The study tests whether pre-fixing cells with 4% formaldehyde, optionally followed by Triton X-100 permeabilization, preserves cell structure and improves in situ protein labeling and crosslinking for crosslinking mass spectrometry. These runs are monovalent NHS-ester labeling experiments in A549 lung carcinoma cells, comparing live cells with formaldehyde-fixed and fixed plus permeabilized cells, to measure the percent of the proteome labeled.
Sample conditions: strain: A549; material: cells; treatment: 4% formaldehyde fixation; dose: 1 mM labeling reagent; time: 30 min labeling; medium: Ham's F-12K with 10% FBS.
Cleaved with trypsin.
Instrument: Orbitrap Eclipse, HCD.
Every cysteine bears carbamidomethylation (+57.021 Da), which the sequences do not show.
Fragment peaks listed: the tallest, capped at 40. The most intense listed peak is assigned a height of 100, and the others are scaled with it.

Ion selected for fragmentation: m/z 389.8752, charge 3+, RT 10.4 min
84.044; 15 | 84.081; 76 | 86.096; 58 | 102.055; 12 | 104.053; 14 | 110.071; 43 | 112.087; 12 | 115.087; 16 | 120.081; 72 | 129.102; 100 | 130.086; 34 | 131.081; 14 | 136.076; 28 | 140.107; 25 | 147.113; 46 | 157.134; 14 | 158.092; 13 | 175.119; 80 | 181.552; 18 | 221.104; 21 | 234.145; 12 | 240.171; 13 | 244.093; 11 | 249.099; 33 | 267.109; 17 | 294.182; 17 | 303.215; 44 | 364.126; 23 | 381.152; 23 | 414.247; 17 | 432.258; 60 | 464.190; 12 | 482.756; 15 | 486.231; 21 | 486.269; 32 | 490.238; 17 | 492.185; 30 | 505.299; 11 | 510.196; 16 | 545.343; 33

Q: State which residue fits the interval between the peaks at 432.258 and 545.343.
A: For a gap of 113.085, the match is leucine or isoleucine (L/I), with residue mass 113.084.

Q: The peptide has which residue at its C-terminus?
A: R (arginine).

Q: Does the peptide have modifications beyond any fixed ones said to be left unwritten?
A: No reportable modification.

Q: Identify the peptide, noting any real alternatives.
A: EHDQLIEKR [0.99]

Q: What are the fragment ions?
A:
| m/z | ion |
|---|---|
| 175.12 | y1 |
| 84.08 | imm(K-NH3) |
| 432.26 | y3 |
| 86.10 | imm(L/I) |
| 303.22 | y2 |
| 110.07 | imm(H) |
| 249.10 | b2-H2O |
| 545.34 | y4 |
| 492.19 | b4-H2O |
| 364.13 | b3-H2O |
| 381.15 | int HDQ |
| 414.25 | y3-H2O |
| 267.11 | b2 |
| 510.20 | b4 |
| 84.04 | imm(E-H2O) |
| 158.09 | y1-NH3 |
| 102.06 | a1 |
| 112.09 | imm(R-NH3) |
| 244.09 | int DQ |

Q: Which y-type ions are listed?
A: y1, y2, y3 and y4.

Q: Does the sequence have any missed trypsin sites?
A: Total missed: 1 (after K8).